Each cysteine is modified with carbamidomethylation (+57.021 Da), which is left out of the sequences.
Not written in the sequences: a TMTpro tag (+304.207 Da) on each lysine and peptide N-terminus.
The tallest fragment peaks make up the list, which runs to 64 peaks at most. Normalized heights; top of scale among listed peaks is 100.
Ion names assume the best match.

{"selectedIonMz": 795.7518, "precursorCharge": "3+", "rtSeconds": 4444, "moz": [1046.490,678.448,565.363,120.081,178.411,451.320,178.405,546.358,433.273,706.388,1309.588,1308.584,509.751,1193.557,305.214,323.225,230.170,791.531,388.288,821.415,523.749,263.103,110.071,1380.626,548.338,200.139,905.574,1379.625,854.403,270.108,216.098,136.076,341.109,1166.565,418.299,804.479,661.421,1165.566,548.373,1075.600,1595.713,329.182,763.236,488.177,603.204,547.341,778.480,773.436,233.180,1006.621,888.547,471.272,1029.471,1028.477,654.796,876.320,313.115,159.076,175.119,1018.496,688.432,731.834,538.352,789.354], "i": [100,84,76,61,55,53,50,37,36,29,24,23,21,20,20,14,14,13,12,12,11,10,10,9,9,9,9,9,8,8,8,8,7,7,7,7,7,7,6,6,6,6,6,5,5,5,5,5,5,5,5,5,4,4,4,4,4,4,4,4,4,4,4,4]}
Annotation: 451.320: y1 +K | 565.363: y2 +N | 678.448: y3 +L | 791.531: y4 +I | 905.574: y5 +N | 1006.621: y6 +T | 433.273: b1 +Q | 546.358: b2 +L | 706.388: b3 +C | 821.415: b4 +D | 1046.490: b7 +N[Ammonia-loss]AG | 1193.557: b8 +F | 1308.584: b9 +D | 1379.625: b10 +A | 548.338: y2-NH3 | 661.421: y3-NH3 | 888.547: y5-NH3 | 1028.477: b7-H2O | 1029.471: b7-NH3 | 1018.496: a7 | 1165.566: a8 | 216.098: internal TN | 263.103: internal FD | 329.182: internal TNI | 341.109: internal DN[Ammonia-loss]AG | 120.081: F immonium | 305.214: cleaved tag | 1166.565: a8 13C | 1309.588: b9 13C | 1380.626: b10 13C
Ranking:
- QLCDN[Ammonia-loss]AGFDATNILNK	70%

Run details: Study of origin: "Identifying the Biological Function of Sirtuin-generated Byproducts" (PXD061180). Sample source (organism): Homo sapiens. Recorded for this sample: strain: HCT116; material: cell lysate; extract: soluble fraction after 48-58 °C heat gradient; multiplexed treatments: water control, O-acetyl-ADP-ribose, ADP-ribose, nicotinamide, NAD, AMP (1 mM each). Protease: trypsin. Fragmentation: HCD; instrument: Orbitrap Fusion Lumos.